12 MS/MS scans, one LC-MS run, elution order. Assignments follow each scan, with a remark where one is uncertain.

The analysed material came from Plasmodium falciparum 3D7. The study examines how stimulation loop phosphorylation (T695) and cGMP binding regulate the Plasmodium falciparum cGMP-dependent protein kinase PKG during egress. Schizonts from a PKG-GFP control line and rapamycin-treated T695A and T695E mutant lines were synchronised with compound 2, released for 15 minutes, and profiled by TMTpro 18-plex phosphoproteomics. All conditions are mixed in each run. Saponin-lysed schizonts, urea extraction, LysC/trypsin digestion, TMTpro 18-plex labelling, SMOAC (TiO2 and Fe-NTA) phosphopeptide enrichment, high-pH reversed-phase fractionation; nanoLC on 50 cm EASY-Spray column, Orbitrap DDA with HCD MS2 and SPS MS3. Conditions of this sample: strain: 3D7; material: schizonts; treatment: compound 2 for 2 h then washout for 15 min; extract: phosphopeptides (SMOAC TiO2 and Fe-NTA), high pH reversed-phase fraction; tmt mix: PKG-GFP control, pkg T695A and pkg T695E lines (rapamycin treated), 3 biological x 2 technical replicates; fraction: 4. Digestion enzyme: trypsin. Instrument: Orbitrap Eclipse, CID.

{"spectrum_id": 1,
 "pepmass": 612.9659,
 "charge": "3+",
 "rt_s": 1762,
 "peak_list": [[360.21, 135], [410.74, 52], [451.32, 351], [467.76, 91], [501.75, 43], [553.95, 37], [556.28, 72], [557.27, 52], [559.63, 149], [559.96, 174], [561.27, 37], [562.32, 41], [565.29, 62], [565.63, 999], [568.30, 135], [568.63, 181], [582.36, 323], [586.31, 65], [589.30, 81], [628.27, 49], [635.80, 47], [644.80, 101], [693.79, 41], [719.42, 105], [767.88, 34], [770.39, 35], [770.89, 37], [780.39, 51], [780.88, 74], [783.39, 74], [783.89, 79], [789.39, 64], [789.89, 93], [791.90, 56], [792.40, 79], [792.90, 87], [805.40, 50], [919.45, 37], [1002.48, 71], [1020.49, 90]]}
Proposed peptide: [TMTpro]-S[Phospho]TSNENTHMK[TMTpro]
Match probability: 0.50
Next best: [TMTpro]-STS[Phospho]NENTHMK[TMTpro] - 0.35; [TMTpro]-ST[Phospho]SNENTHMK[TMTpro] - 0.15
Assigned peaks (top candidate): y1+ 451.32, y2+ 582.36, y3++ 360.21, y3+ 719.42, b9-H3PO4++ 644.80, y5++ 467.76, b7-H3PO4+ 1020.49, y7++ 589.30, y4++ 410.74, b5-H3PO4+ 805.40, b8++ 628.27, b9++ 693.79, b3-H3PO4+ 562.32, b6-H3PO4+ 919.45

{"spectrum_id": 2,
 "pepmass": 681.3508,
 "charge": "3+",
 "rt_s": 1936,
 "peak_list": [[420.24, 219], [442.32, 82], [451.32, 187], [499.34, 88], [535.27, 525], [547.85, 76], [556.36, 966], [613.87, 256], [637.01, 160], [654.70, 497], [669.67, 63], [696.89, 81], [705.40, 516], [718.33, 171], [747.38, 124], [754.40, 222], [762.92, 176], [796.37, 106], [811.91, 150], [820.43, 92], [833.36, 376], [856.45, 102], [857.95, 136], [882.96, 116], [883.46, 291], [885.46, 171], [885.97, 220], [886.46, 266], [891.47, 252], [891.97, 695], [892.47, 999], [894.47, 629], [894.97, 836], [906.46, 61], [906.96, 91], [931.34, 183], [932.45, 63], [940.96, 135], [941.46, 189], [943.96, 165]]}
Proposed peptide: [TMTpro]-DDNS[Phospho]DNNK[TMTpro]K[TMTpro]
Match probability: 0.99
Assigned peaks: y4++ 556.36, b2+ 535.27, y7-H3PO4++ 705.40, b5-H3PO4+ 833.36, y5++ 613.87, y7++ 754.40, b1+ 420.24, y1+ 451.32, b5+ 931.34, y8-H3PO4++ 762.92, b4-H3PO4+ 718.33, y8++ 811.91, b8-H3PO4++ 747.38, b8++ 796.37, y3++ 499.34, y2++ 442.32, y4-NH3++ 547.85

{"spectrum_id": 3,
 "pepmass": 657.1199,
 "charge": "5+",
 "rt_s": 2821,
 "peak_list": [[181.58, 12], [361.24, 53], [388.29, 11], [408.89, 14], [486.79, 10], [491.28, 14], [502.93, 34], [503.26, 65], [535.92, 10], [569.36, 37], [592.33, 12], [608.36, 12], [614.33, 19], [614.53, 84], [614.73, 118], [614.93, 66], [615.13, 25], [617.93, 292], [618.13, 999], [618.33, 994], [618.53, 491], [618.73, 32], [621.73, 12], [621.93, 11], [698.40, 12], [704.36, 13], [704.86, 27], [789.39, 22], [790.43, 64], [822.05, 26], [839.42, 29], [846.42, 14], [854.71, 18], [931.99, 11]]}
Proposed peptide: [TMTpro]-ADTLK[TMTpro]EES[Phospho]DVS[Phospho]DNHHNNRK[TMTpro]
Match probability: 0.90
Assigned peaks: b9-H3PO4++ 790.43, y3++ 361.24, b5++ 569.36, b9++ 839.42, b2+ 491.28, y9-H3PO4++ 704.36, b3+ 592.33, b7++ 698.40, y5++ 486.79

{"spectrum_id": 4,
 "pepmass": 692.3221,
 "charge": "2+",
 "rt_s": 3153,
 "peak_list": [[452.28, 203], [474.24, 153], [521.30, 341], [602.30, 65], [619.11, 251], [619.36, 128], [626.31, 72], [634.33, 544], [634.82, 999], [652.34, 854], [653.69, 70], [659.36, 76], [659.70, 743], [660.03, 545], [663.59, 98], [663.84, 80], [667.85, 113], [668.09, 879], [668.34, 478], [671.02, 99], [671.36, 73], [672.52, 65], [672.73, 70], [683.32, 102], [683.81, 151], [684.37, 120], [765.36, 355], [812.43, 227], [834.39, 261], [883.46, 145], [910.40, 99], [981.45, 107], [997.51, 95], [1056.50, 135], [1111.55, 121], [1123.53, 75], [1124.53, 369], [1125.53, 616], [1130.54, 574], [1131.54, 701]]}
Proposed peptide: [TMTpro]-FS[Phospho]YQANNR
Match probability: 0.99
Assigned peaks: y6+ 765.36, b2-H3PO4+ 521.30, y7-H3PO4+ 834.39, b4-H3PO4+ 812.43, b1+ 452.28, y4+ 474.24, precursor-NH3++ 683.81, b5-H3PO4+ 883.46, b7-H3PO4+ 1111.55, b3-H3PO4+ 684.37, b5+ 981.45, precursor-H2O++ 683.32, b4+ 910.40, b6-H3PO4+ 997.51, y5+ 602.30

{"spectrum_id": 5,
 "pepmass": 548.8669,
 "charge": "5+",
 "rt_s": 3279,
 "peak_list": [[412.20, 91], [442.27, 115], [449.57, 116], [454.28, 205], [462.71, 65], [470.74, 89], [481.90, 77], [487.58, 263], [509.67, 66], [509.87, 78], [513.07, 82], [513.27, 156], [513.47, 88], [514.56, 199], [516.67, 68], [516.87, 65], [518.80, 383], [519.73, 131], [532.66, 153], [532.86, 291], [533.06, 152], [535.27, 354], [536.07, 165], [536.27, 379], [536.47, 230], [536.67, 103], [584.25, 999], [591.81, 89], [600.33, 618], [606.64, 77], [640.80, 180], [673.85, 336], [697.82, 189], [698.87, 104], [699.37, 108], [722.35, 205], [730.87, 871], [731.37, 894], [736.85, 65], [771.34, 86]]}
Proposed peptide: [TMTpro]-HS[Phospho]LSDNEINM[Oxidation]YEYHRK[TMTpro]
Match probability: 0.65
Next best: [TMTpro]-HSLS[Phospho]DNEINM[Oxidation]YEYHRK[TMTpro] - 0.35
Assigned peaks (top candidate): b7++ 584.25, y8++ iso1 731.37, y8++ 730.87, y6++ 600.33, y5++ 518.80, precursor-CH4SO^5 iso1 536.27, b7-H3PO4++ 535.27, y7++ 673.85, y8+++ 487.58, precursor-CH4SO^5 iso2 536.47, b3+ 722.35, y4++ 454.28, b9++ 697.82, b8++ 640.80, precursor-CH4SO^5 536.07, b6++ 519.73, y7+++ 449.57, b1+ 442.27, y8-CH4SO++ iso1 699.37, y8-CH4SO++ 698.87, precursor-CH4SO^5 iso3 536.67, b6-H3PO4++ 470.74, b8-H3PO4++ 591.81, b10++ 771.34, b5++ 462.71

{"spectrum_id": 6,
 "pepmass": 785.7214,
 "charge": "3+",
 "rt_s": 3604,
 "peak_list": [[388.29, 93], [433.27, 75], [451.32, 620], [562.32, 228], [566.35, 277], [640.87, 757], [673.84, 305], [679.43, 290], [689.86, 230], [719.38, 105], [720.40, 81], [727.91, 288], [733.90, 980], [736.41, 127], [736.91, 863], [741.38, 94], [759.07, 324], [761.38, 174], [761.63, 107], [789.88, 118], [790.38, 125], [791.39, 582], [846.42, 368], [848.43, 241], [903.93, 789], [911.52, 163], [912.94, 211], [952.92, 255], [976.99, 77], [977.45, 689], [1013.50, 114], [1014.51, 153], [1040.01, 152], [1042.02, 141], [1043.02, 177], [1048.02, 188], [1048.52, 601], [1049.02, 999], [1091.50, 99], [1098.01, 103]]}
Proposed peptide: [TMTpro]-GAEGGDADNVRYS[Phospho]IDK[TMTpro]
Match probability: 0.99
Assigned peaks: y10-H3PO4++ 733.90, b15-H3PO4++ 903.93, y8-H3PO4++ 640.87, b8+ 977.45, y1+ 451.32, b6+ 791.39, b11++ 673.84, y3+ 679.43, y2+ 566.35, b15++ 952.92, y13-H3PO4++ 848.43, y8++ 689.86, b3+ 562.32, y5-H3PO4+ 911.52, b13-H3PO4++ iso1 790.38, b13-H3PO4++ 789.88, b9+ 1091.50, b2+ 433.27

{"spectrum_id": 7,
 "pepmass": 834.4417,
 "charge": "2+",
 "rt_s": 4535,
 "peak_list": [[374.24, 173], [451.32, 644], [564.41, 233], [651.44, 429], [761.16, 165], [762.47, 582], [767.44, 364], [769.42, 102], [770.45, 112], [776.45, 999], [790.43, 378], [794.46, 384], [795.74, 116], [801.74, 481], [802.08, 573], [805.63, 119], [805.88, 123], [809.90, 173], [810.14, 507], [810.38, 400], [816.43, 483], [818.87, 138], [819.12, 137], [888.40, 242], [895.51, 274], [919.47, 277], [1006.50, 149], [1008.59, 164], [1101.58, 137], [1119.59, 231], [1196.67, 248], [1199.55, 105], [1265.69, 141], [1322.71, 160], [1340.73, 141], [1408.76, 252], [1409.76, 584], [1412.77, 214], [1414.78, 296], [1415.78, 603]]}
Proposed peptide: [TMTpro]-S[Phospho]STLDESLK[TMTpro]
Match probability: 0.98
Assigned peaks: y1+ 451.32, y4-H2O+ 762.47, y3+ 651.44, b5-H3PO4+ 790.43, b6-H3PO4+ 919.47, y5+ 895.51, y8+ 1196.67, b5+ 888.40, y2+ 564.41, b8-H3PO4+ 1119.59, y6+ 1008.59, b7-H3PO4+ 1006.50, b8-H2O+ 1199.55

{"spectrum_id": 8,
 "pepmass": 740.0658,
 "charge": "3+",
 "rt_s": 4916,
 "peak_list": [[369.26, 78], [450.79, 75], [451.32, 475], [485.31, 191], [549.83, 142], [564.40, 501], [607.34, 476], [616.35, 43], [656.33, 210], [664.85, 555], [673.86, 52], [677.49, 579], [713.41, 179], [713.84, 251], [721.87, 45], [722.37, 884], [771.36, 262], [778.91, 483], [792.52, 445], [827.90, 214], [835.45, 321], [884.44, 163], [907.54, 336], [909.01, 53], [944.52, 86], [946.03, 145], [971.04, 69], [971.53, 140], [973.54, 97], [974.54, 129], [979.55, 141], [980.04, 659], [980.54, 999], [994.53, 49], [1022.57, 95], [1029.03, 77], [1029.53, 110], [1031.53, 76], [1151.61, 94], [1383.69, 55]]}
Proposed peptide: [TMTpro]-K[TMTpro]YS[Phospho]EDDDIIK[TMTpro]
Match probability: 0.99
Assigned peaks: b7-H3PO4++ 722.37, y3+ 677.49, b6-H3PO4++ 664.85, y2+ 564.40, b8-H3PO4++ 778.91, b5-H3PO4++ 607.34, y1+ 451.32, y4+ 792.52, y5+ 907.54, b9-H3PO4++ 835.45, b7++ 771.36, b6++ 713.84, b8++ 827.90, b5++ 656.33, b3-H3PO4++ 485.31, b9++ 884.44, b4-H3PO4++ 549.83, y6+ 1022.57, y7+ 1151.61, b1++ 369.26, b2++ 450.79, y9-H3PO4+ 1383.69

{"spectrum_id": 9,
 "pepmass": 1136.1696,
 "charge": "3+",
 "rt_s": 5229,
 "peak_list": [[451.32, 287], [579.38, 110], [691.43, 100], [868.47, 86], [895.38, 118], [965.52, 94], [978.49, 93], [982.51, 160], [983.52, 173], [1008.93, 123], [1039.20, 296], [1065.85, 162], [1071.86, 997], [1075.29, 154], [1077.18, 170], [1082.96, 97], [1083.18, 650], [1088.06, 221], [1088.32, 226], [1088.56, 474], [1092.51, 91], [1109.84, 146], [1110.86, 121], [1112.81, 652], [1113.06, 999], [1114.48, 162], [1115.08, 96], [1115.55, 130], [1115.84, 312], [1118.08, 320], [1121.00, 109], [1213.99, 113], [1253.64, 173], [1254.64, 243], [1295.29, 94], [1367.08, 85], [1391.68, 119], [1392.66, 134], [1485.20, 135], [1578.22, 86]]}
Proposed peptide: [TMTpro]-DESNLNYLHS[Phospho]DDEVFM[Oxidation]DNSSDQK[TMTpro]
Match probability: 0.50
Next best: [TMTpro]-DESNLNY[Phospho]LHSDDEVFM[Oxidation]DNSSDQK[TMTpro] - 0.05
Assigned peaks (top candidate): y1+ 451.32, b8+ iso1 1254.64, y6+ iso1 983.52, b8+ 1253.64, y6+ 982.51, y2+ 579.38, y5+ 868.47

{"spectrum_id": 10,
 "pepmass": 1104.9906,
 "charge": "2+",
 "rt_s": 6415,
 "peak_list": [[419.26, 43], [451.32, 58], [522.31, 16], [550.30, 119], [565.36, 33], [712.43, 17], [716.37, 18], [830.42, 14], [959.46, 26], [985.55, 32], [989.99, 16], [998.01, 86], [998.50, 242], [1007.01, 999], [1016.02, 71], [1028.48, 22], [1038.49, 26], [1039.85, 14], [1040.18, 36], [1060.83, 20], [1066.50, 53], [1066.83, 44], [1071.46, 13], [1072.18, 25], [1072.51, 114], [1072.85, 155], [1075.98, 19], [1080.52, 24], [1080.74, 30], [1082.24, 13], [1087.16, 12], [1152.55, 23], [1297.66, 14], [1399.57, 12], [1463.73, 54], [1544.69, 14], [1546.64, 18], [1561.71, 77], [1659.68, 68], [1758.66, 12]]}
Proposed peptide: [TMTpro]-NMPS[Phospho]NES[Phospho]C[Carbamidomethyl]LFNK[TMTpro]
Match probability: 0.99
Assigned peaks: b2+ 550.30, y10-H3PO4+ 1561.71, y10+ 1659.68, y1+ 451.32, b1+ 419.26, y2+ 565.36, y5+ 985.55, b6-H3PO4+ 959.46, y6+ 1152.55, b4-H3PO4+ 716.37, b10-H3PO4+ 1546.64, y3+ 712.43, a2+ 522.31, y8-H3PO4+ 1297.66, b5-H3PO4+ 830.42, b11+ 1758.66, b9-H3PO4+ 1399.57

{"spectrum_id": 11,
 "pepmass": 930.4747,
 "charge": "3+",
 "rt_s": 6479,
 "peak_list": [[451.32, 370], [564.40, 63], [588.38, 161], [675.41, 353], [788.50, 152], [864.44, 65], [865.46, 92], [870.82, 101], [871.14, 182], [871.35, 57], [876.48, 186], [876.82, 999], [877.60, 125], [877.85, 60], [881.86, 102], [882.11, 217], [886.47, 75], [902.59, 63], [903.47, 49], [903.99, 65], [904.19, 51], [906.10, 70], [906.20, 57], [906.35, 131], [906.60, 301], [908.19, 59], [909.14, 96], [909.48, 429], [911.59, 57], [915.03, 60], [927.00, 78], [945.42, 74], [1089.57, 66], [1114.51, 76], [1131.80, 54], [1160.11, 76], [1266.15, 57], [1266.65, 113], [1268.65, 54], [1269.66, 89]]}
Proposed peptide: [TMTpro]-S[Phospho]NLNNM[Oxidation]LTEEENVLISHK[TMTpro]
Match probability: 0.80
Next best: [TMTpro]-SNLNNM[Oxidation]LT[Phospho]EEENVLISHK[TMTpro] - 0.10
Assigned peaks (top candidate): y1+ 451.32, y3+ 675.41, y2+ 588.38, y4+ 788.50, precursor-CH4SO+++ 909.14, b7-H3PO4+ 1089.57

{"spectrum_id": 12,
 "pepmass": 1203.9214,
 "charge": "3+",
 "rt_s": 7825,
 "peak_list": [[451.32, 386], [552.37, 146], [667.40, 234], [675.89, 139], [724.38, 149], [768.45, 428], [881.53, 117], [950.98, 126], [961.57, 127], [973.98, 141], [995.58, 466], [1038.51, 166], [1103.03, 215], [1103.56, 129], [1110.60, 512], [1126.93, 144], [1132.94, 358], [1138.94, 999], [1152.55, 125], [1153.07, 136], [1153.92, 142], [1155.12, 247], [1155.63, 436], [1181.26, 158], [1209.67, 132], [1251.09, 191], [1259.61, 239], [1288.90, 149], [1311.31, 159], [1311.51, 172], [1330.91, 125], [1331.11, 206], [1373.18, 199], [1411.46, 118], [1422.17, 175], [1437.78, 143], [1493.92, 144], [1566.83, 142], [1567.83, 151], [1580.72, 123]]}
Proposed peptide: [TMTpro]-K[TMTpro]NS[Phospho]NTVDSS[Phospho]ENVEEVVDNLTSEK[TMTpro]
Match probability: 0.30
Next best: [TMTpro]-K[TMTpro]NS[Phospho]NTVDS[Phospho]SENVEEVVDNLTSEK[TMTpro] - 0.25; [TMTpro]-K[TMTpro]NSNT[Phospho]VDSS[Phospho]ENVEEVVDNLTSEK[TMTpro] - 0.20; [TMTpro]-K[TMTpro]NSNT[Phospho]VDS[Phospho]SENVEEVVDNLTSEK[TMTpro] - 0.15
Assigned peaks (top candidate): y7+ 1110.60, y6+ 995.58, y4+ 768.45, y1+ 451.32, y3+ 667.40, y21-H3PO4++ 1331.11, y11+ iso1 1567.83, b7++ 724.38, y10+ 1437.78, y11+ 1566.83, y8+ 1209.67, y5+ 881.53